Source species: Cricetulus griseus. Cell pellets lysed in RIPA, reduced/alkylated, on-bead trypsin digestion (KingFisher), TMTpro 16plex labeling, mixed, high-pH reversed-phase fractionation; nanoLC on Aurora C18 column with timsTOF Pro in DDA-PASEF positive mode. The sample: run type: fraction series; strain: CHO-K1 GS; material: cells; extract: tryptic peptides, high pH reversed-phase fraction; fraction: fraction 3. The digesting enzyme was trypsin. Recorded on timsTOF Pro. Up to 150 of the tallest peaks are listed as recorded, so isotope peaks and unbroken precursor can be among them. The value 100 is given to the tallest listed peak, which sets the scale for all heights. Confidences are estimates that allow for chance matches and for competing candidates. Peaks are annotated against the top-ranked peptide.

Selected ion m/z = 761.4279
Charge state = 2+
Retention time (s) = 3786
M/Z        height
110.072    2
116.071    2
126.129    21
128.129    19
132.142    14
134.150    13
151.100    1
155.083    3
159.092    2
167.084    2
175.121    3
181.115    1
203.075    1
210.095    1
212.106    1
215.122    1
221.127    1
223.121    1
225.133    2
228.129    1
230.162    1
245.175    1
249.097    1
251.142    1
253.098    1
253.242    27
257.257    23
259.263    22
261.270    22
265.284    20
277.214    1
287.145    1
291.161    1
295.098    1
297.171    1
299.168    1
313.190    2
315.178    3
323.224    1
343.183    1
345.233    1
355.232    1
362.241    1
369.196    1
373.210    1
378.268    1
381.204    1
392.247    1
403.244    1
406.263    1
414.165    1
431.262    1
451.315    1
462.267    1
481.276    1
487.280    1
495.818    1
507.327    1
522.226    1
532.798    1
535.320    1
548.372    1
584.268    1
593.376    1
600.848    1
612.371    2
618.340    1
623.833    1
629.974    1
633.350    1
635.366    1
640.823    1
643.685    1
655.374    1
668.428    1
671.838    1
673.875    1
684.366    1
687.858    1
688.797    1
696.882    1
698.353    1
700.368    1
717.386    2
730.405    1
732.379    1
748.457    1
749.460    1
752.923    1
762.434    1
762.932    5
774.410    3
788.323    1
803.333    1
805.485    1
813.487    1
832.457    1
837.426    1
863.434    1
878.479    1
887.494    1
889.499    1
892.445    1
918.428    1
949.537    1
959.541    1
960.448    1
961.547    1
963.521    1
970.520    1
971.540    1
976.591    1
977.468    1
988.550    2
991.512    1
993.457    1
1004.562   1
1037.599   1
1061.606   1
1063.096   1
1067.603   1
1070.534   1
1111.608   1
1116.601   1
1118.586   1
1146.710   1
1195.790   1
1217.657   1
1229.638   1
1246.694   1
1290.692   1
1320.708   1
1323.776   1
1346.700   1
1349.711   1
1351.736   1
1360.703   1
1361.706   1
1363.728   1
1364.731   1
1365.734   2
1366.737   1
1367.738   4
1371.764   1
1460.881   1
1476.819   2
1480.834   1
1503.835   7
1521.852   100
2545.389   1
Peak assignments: 175.121: y1 | 462.267: y4 | 717.386: y7 | 774.410: y8 | 887.494: y9 | 988.550: y10 | 1116.601: y11 | 406.263: b1 | 635.366: b3 | 748.457: b4 | 805.485: b5 | 1246.694: b10 | 700.368: y7-NH3 | 970.520: y10-H2O | 618.340: b3-NH3 | 971.540: b7-H2O | 378.268: a1 | 752.923: precursor-NH3++ | 126.129: reporter ion | 128.129: reporter ion | 132.142: reporter ion | 134.150: reporter ion | 749.460: b4 isotope
Top hit: [+304.2071]-TQTLGPSASVTR
Chance of being right: 90%
Calculated monoisotopic mass: 1520.8483 Da
Precursor mass error: -4.6 ppm
Share of listed intensity explained: 22%
Cleavages seen: 8 of 11
Residues the ladder does not order: P6-A8, S9-V10